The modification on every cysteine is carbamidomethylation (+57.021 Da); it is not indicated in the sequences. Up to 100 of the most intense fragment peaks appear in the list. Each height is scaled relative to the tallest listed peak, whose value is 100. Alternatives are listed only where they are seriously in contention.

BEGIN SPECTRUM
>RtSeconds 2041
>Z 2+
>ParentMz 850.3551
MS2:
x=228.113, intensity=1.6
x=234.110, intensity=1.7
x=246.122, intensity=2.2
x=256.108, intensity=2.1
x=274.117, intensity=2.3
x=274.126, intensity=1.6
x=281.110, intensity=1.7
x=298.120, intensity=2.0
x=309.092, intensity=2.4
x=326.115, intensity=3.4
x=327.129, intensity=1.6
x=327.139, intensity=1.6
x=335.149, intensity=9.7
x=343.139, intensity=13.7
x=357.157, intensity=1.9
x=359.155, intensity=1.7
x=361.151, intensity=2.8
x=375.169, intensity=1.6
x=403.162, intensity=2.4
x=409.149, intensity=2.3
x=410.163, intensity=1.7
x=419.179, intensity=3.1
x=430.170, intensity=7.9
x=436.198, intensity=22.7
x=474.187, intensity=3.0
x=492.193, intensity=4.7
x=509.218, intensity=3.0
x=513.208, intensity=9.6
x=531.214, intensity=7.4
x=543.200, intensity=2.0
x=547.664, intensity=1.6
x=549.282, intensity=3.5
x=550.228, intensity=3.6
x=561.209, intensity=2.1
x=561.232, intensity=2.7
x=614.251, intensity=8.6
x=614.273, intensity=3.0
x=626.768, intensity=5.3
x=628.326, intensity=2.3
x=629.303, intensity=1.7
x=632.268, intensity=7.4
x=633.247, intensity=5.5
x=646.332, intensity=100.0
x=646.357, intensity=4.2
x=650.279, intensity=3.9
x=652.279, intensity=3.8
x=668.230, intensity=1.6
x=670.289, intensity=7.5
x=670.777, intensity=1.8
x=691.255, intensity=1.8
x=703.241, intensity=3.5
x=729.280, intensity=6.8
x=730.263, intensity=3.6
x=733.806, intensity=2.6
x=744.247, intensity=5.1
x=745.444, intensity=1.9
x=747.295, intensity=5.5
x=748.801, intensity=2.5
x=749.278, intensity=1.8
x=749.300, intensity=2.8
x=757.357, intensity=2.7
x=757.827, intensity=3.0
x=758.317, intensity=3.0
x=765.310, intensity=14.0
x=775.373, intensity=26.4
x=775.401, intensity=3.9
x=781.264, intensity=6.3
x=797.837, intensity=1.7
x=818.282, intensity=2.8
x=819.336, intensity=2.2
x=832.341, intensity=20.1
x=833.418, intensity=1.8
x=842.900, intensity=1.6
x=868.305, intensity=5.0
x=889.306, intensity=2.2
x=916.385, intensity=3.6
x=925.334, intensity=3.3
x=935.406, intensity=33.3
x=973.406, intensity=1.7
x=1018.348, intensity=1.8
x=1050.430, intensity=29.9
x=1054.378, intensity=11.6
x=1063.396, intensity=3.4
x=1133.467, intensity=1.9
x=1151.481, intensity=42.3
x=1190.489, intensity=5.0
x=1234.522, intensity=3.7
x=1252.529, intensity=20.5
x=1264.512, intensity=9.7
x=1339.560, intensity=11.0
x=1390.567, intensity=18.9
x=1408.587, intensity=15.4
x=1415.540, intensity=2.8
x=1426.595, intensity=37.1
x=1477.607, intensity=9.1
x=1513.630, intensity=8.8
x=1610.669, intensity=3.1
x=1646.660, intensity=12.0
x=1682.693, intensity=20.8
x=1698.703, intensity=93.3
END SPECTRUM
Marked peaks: 335.149 y(2)+ | 436.198 y(3)+ | 549.282 y(4)+ | 646.332 y(5)+ | 775.373 y(6)+ | 935.406 y(7)+ | 1050.430 y(8)+ | 1151.481 y(9)+ | 1252.529 y(10)+ | 626.768 y(10)++ | 1339.560 y(11)+ | 670.289 y(11)++ | 1426.595 y(12)+ | 1513.630 y(13)+ | 274.117 b(2)+ | 361.151 b(3)+ | 650.279 b(6)+ | 765.310 b(7)+ | 925.334 b(8)+ | 1054.378 b(9)+ | 1264.512 b(11)+ | 628.326 y(5)-H2O+ | 629.303 y(5)-NH3+ | 757.357 y(6)-H2O+ | 1133.467 y(9)-H2O+ | 1234.522 y(10)-H2O+ | 1408.587 y(12)-H2O+ | 748.801 y(13)-NH3++ | 256.108 b(2)-H2O+ | 343.139 b(3)-H2O+ | 430.170 b(4)-H2O+ | 531.214 b(5)-H2O+ | 632.268 b(6)-H2O+ | 747.295 b(7)-H2O+ | 246.122 a(2)+ | 357.157 ITC-H2O internal | 375.169 ITC internal | 749.300 y(13)-NH3++ 13C
Peptide: WSSSTTDCEPITCR (0.99)
PTMs: only the fixed ones
Molecular formula: C68H106N20O27S2
Share of listed intensity explained: 59%
Bond coverage: 12 of 13
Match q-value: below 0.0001
Order not fixed by the main ion series: C13-R14

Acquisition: Proteins were cut into peptides with trypsin. Instrument for these spectra: timsTOF Pro.